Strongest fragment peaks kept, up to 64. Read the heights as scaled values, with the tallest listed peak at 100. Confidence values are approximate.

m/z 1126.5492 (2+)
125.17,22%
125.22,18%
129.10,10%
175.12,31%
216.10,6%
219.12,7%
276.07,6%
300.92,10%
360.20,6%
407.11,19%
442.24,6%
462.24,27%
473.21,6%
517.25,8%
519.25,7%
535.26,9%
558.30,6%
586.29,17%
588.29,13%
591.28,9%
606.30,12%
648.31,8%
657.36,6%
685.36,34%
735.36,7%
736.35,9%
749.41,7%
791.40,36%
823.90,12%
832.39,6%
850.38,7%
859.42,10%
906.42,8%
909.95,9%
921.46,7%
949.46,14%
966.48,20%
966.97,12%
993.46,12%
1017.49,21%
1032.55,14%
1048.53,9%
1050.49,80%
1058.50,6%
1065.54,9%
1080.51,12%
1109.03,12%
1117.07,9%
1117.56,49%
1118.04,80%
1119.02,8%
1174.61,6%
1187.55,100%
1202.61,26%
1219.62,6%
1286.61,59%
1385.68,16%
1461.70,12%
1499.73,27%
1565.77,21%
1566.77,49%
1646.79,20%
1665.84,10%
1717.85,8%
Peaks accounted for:
- 175.12: y1
- 216.10: TN internal
- 219.12: b2
- 462.24: y4
- 517.25: b5-H2O
- 535.26: b5
- 588.29: b6-H2O
- 591.28: y5
- 606.30: b6
- 735.36: b7-H2O
- 736.35: b7-NH3
- 791.40: y7
- 823.90: y15++
- 850.38: b8-NH3
- 859.42: y16++
- 906.42: y8
- 909.95: y17++
- 949.46: b9-NH3
- 966.48: b9
- 966.97: y18++
- 993.46: y9
- 1017.49: y19++
- 1048.53: b10-NH3
- 1050.49: y10
- 1065.54: b10
- 1118.04: precursor-NH3++
- 1187.55: y11
- 1202.61: b11
- 1286.61: y12
- 1385.68: y13
- 1461.70: b14
- 1499.73: y14
- 1646.79: y15
- 1717.85: y16
Candidates, best first:
1. FATNTAFNVVHGSDSLESAER [0.99]
PTMs: none
Molecular formula: C96H146N28O35
Calculated monoisotopic mass: 2251.0505 Da
Cleavages seen: 16 of 20
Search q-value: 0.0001
Source protein: Nucleoside diphosphate kinase (ndk, A0A1D2LLK2)
Residues: 105-125
Organism: Brochothrix thermosphacta
Observed mass: 2251.084 Da

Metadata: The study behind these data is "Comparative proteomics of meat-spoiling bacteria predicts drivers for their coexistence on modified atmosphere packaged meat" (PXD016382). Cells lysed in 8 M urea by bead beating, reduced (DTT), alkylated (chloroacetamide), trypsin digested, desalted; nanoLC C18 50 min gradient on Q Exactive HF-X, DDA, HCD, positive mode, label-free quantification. Sample conditions: material: bacterial cells; medium: meat simulation medium; time: exponential growth phase. Proteolytic enzyme: trypsin. Instrument and fragmentation method: Q Exactive HF-X, HCD.